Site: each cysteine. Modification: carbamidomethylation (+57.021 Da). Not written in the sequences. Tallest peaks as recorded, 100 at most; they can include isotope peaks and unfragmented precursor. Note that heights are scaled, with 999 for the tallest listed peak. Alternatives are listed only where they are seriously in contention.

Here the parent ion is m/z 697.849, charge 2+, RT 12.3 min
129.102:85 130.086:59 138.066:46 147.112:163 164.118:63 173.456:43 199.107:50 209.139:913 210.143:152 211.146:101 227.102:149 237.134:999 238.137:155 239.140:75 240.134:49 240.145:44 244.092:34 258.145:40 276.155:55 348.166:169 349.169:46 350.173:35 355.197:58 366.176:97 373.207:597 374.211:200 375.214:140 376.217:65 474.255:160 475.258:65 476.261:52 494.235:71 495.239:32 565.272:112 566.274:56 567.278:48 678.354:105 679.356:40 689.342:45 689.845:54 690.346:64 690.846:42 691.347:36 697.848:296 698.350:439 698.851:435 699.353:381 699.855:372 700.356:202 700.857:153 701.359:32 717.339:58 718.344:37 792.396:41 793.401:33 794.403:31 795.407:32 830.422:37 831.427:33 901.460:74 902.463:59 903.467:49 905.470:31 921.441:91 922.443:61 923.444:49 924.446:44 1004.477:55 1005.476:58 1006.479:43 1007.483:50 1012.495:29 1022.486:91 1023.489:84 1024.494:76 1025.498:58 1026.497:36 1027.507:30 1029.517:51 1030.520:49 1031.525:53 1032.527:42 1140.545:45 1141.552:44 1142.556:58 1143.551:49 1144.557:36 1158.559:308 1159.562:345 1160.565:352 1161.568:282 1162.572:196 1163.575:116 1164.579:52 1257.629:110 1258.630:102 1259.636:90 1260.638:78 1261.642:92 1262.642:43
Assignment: HVEQALNETPEK - 99%
Modified residues: none; Elemental formula: C59H95N17O22; Theoretical neutral mass: 1393.6838 Da; Explained intensity: 80%; Organism: Escherichia coli; Residues whose order the peaks leave open: none
Peak labels: 147.11 y_1+ +K, 276.16 y_2+ +E, 373.21 y_3+ +P, 474.26 y_4+ +T, 717.34 y_6+ +NE, 830.42 y_7+ +L, 901.46 y_8+ +A, 1029.52 y_9+ +Q, 1158.56 y_10+ +E, 1257.63 y_11+ +V, 237.13 b_2+ +HV, 366.18 b_3+ +E, 494.24 b_4+ +Q, 565.27 b_5+ +A, 678.35 b_6+ +L, 792.40 b_7+ +N, 921.44 b_8+ +E, 1022.49 b_9+ +T, 129.10 y_1-H2O+, 130.09 y_1-NH3+, 258.15 y_2-H2O+, 355.20 y_3-H2O+, 1012.50 y_9-NH3+, 1140.55 y_10-H2O+, 348.17 b_3-H2O+, 1004.48 b_9-H2O+, 209.14 a_2+, 697.85 precursor++, 199.11 internal-TP, 227.10 internal-PE, 244.09 internal-NE, 210.14 a_2+ M+1, 238.14 b_2+ M+1, 349.17 b_3-H2O+ M+1, 374.21 y_3+ M+1, 475.26 y_4+ M+1, 495.24 b_4+ M+1, 566.27 b_5+ M+1, 679.36 b_6+ M+1, 698.35 precursor++ M+1, 698.85 precursor++ M+2, 699.35 precursor++ M+3, 718.34 y_6+ M+1, 793.40 b_7+ M+1, 794.40 b_7+ M+2, 795.41 b_7+ M+3, 831.43 y_7+ M+1, 902.46 y_8+ M+1, 903.47 y_8+ M+2, 922.44 b_8+ M+1, 923.44 b_8+ M+2, 924.45 b_8+ M+3, 1005.48 b_9-H2O+ M+1, 1006.48 b_9-H2O+ M+2, 1007.48 b_9-H2O+ M+3, 1023.49 b_9+ M+1, 1024.49 b_9+ M+2, 1025.50 b_9+ M+3, 1030.52 y_9+ M+1, 1031.53 y_9+ M+2, 1032.53 y_9+ M+3, 1141.55 y_10-H2O+ M+1, 1142.56 y_10-H2O+ M+2, 1143.55 y_10-H2O+ M+3, 1159.56 y_10+ M+1, 1160.57 y_10+ M+2, 1161.57 y_10+ M+3, 1258.63 y_11+ M+1, 1259.64 y_11+ M+2, 1260.64 y_11+ M+3

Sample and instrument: Organism of origin: Escherichia coli. The sample: material: cells; medium: M9 minimal medium with glucose; extract: TCA-acetone protein extract, FASP tryptic digest; treatment: 13C-glucose labelling; dose: 5% 13C atom abundance. Peptides were generated by digestion with trypsin. Peptides were fragmented with HCD and the spectra were recorded on Orbitrap Fusion.